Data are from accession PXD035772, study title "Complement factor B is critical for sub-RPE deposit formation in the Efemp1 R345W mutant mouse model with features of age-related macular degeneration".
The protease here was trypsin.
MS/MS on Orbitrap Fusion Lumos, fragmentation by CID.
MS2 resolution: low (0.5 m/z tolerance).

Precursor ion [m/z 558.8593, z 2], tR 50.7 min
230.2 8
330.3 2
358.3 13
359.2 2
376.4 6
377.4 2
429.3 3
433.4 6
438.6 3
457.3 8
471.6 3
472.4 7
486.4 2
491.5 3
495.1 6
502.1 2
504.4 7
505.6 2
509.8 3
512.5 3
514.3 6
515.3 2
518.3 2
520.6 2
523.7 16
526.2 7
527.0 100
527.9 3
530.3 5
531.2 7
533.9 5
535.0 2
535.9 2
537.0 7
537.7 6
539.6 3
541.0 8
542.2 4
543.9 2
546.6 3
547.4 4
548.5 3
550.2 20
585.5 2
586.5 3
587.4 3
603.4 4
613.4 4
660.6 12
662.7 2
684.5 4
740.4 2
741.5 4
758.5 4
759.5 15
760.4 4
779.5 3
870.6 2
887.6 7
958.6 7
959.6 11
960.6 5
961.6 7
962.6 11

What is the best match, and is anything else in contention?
{"[TMT6plex]-QVGVAGK[TMT6plex]": "99%"}

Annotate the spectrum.
376.4 y1 | 433.4 y2 | 504.4 y3 | 603.4 y4 | 660.6 y5 | 759.5 y6 | 358.3 b1 | 457.3 b2 | 514.3 b3 | 613.4 b4 | 684.5 b5 | 741.5 b6 | 586.5 y4-NH3 | 330.3 a1 | 429.3 a2 | 550.2 precursor-H2O++ | 515.3 b3 iso1 | 760.4 y6 iso1